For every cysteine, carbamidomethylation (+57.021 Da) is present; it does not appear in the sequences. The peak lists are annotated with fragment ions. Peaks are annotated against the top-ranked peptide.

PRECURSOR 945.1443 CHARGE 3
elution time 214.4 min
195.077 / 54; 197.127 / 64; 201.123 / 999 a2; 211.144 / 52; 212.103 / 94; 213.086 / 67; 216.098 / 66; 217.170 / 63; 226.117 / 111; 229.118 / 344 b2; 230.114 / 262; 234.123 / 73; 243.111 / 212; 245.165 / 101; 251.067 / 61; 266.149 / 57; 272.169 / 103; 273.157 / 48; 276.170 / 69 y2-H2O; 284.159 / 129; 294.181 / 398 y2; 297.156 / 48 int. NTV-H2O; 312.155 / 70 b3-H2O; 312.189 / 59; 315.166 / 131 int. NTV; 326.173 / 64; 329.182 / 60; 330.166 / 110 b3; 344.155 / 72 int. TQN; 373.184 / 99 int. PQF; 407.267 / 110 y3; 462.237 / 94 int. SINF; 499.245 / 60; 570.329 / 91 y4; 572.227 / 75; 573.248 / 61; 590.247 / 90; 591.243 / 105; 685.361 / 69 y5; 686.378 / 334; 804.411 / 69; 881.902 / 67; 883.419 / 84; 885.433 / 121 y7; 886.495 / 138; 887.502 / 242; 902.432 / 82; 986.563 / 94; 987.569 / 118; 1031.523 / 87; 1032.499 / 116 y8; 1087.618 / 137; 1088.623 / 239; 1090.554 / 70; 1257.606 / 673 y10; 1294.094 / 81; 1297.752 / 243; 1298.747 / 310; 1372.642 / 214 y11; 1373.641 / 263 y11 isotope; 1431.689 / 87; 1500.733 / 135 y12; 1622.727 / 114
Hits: {"DLTQNTVVSINFKDPQFAEDYIFK as its M+1 isotope": "75%", "DLTQN[Deamidated]TVVSINFKDPQFAEDYIFK": "10%"}
Measured neutral mass: 2832.411 Da (M+1 peak)

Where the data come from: The origin of the sample is Homo sapiens. Recorded for this sample: material: colon mucosa biopsy; clinical group: rheumatoid arthritis, gastrointestinal healthy; method: label-free LC-MS/MS, Q Exactive Plus, positive DDA. The sample was digested using trypsin. Fragmented by HCD.